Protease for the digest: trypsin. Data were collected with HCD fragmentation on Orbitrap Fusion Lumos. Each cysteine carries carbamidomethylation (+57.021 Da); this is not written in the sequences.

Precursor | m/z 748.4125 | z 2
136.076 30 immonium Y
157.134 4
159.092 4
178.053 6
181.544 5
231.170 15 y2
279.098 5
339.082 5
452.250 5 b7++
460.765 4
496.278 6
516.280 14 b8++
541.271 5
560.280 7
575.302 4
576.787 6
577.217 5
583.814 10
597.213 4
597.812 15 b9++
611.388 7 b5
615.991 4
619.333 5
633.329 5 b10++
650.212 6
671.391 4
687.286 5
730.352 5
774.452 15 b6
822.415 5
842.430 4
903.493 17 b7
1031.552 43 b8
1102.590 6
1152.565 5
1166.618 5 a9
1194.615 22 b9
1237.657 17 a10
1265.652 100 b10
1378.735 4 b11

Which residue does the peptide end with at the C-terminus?
That is valine (V).

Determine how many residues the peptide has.
A total of 12 residues.

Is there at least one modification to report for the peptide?
Nope.

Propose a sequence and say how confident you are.
IRDLLYEQYAIV 99%

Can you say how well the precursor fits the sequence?
Taking 748.4114 as the calculated m/z, the error equals +1.5 ppm.